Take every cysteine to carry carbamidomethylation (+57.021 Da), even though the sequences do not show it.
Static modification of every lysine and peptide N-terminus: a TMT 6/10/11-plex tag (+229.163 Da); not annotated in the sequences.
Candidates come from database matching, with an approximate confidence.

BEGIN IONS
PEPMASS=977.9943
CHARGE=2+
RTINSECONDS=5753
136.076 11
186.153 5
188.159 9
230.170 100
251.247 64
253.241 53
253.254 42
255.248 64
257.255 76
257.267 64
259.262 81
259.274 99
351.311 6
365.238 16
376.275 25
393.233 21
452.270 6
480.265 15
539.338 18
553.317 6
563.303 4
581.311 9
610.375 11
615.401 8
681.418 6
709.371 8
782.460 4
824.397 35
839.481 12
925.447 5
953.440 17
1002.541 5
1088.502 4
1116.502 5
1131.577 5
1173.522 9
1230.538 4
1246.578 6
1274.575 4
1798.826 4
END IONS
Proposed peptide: YSTQDEYGTAAYK, 0.99
Molecular formula: C82[13C]8H133N17[15N]2O29; Calculated mass: 1953.9726 Da; Precursor mass error: +0.8 ppm; Residues whose order the peaks leave open: none
Identified fragments:
Y immonium: 136.076
intact tag: 230.170
a1: 365.238
y1: 376.275
b1: 393.233
a2: 452.270
b2: 480.265
y2: 539.338
a3: 553.317
b3-18: 563.303
b3: 581.311
y3: 610.375
y4: 681.418
b4: 709.371
y5: 782.460
b5: 824.397
y6: 839.481
a6: 925.447
b6: 953.440
y7: 1002.541
a7: 1088.502
b7: 1116.502
y8: 1131.577
b8: 1173.522
a9: 1246.578
b9: 1274.575

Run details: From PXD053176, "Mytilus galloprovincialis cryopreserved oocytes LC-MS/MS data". The sample comes from Mytilus galloprovincialis. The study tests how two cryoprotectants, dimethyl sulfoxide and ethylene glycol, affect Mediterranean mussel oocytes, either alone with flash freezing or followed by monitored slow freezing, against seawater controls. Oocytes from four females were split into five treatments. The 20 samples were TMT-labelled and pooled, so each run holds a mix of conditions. Conditions of this sample: material: oocytes; multiplexed conditions: seawater control, DMSO 1.5 M, ethylene glycol 1.5 M, each cryoprotectant with flash freezing or monitored slow freezing; fraction: 3. The peptides come from proteins digested with trypsin. MS instrument: LTQ Orbitrap Elite.